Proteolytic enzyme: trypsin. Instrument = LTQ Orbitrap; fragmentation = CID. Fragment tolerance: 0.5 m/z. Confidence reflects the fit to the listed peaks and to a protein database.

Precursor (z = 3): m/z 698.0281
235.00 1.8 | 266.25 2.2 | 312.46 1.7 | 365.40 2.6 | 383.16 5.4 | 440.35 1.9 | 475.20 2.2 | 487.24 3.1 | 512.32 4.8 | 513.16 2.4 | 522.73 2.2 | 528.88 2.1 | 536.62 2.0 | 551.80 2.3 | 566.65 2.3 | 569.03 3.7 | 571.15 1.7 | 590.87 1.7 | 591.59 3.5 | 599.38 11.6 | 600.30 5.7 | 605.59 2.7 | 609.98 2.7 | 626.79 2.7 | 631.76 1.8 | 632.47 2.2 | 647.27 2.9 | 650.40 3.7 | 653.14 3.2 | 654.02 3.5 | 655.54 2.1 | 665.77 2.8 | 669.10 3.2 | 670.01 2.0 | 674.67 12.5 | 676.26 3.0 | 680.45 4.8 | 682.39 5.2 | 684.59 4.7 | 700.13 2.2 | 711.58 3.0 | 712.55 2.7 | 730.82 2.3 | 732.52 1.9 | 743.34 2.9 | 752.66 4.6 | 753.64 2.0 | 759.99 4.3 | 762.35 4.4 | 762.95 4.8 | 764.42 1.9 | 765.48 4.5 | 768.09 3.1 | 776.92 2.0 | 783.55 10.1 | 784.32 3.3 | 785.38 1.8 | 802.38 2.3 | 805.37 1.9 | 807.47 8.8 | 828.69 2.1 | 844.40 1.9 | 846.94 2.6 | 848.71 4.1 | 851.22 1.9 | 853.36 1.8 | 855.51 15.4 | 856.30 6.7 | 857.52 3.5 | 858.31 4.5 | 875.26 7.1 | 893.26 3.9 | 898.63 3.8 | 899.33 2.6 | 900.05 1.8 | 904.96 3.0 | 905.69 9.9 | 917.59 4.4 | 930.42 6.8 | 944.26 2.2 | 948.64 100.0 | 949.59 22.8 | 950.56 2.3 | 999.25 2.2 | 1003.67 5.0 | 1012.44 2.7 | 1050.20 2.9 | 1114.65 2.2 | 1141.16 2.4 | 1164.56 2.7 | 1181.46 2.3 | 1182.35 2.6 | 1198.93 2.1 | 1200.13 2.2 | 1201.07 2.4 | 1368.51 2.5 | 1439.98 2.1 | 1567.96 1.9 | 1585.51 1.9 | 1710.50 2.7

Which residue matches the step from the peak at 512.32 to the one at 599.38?
It works out to 87.06, which fits serine (S) (residue mass 87.03).

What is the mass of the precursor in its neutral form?
Applying (m/z − 1.00728) × 3 yields 2091.062 Da.

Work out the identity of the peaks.
512.32 y4
599.38 y5
655.54 y11(2+)
904.96 y15(2+)
948.64 y16(2+)
783.55 b7
266.25 b3-H2O
765.48 b7-H2O
855.51 y14(2+) or b15(2+)
600.30 y5 M+1

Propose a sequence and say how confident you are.
PVSVWDVLFSSYLSEAHR, 99%

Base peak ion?
What appears at m/z 948.64 is y16(2+), namely the last 16 residues (SVWDVLFSSYLSEAHR), charge 2+.